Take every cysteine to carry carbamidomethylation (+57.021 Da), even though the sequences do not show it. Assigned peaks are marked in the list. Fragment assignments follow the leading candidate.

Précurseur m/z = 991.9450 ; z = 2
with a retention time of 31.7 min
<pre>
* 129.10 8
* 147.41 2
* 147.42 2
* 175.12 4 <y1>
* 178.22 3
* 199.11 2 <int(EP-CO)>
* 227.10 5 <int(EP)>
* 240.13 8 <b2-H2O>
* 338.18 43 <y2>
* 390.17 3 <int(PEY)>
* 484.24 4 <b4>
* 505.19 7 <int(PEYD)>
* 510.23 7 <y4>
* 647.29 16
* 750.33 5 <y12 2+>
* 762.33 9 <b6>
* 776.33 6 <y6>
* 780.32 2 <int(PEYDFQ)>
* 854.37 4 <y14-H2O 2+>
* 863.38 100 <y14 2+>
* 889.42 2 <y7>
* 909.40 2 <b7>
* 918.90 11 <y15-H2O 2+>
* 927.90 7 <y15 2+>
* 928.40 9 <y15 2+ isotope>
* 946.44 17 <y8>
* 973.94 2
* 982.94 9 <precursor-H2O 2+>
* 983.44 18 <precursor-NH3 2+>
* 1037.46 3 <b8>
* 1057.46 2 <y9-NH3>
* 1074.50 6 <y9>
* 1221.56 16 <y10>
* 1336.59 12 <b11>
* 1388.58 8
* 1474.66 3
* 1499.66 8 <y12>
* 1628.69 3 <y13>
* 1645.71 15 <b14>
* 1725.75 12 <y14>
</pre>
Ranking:
1. KEPEYDFQGLEHGDYR (prob. 0.99)
Mass error: -2.6 ppm
Backbone bonds with an ion: 13 of 15
Residues whose order the peaks leave open: Y5-D6, G13-D14

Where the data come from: Sample details: run type: standard. Method used for fragmentation: HCD. Material: synthetic peptides.